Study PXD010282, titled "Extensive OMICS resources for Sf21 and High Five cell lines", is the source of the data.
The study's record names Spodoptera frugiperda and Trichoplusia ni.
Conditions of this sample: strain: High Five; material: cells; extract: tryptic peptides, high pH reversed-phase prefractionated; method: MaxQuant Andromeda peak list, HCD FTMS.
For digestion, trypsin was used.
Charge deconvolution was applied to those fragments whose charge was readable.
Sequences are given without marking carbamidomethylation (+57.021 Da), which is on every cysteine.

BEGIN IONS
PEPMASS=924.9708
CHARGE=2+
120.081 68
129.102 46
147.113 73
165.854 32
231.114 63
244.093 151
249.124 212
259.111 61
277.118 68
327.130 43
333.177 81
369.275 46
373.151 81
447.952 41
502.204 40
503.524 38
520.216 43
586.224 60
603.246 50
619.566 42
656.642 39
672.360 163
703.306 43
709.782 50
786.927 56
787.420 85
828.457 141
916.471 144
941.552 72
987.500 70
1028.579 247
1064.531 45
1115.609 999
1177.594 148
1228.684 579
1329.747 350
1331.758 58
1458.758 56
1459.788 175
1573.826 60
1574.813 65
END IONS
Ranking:
- EFNETLSSLRPELGEK | 0.99
PTMs: none | Theoretical neutral mass: 1847.9265 Da | Mass error: +0.3 ppm | Bond coverage: 11 of 15 | Precursor neutral mass: 1847.927 Da | Order taken from the database: E1-F2, P11-L13, G14-E15
Fragment annotation:
| m/z | ion |
|---|---|
| 1115.609 | y10 |
| 1228.684 | y11 |
| 1329.747 | y12 |
| 1028.579 | y9 |
| 249.124 | a2 |
| 672.360 | y6 |
| 244.093 | internal NE |
| 1177.594 | b10 |
| 916.471 | p-NH3++ |
| 828.457 | y7 |
| 373.151 | b3-H2O |
| 333.177 | y3 |
| 147.113 | y1 |
| 941.552 | y8 |
| 277.118 | b2 |
| 120.081 | Imm-F |
| 259.111 | b2-H2O |
| 786.927 | y14++ |
| 1458.758 | y13 |
| 603.246 | b5-H2O |
| 129.102 | y1-H2O |